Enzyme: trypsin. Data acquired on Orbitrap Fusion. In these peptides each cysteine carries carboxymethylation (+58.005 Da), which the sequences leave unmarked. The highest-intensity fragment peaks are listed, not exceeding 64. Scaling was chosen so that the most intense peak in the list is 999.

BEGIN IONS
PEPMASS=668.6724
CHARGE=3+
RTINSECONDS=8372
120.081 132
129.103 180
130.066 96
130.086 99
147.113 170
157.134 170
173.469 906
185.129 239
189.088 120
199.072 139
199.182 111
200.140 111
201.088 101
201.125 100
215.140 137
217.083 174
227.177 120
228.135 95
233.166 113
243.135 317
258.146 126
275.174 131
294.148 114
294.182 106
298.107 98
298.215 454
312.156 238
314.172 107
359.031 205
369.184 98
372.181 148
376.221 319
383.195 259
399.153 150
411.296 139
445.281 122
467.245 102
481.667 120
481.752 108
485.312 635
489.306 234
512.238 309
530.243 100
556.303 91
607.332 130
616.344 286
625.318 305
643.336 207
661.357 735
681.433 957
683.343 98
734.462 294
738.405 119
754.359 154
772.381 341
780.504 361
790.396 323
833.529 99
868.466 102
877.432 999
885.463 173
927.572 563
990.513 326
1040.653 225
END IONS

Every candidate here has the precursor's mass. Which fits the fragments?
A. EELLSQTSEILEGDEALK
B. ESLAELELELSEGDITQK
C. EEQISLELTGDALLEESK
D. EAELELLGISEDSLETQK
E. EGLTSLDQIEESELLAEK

Candidate B.

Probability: 99%
Marked peaks: 147.113 is y1, 275.174 is y2, 376.221 is y3, 489.306 is y4, 661.357 is y6, 790.396 is y7, 877.432 is y8, 990.513 is y9, 217.083 is b2, 530.243 is b5, 643.336 is b6, 772.381 is b7, 885.463 is b8, 129.103 is y1-H2O, 130.086 is y1-NH3, 258.146 is y2-NH3, 199.072 is b2-H2O, 312.156 is b3-H2O, 383.195 is b4-H2O, 512.238 is b5-H2O, 625.318 is b6-H2O, 754.359 is b7-H2O, 189.088 is a2, 157.134 is internal LA-CO, 185.129 is internal LA, 201.088 is internal AE, 201.125 is internal SL, 215.140 is internal IT, 243.135 is internal EL, 314.172 is internal LAE, 372.181 is internal ELE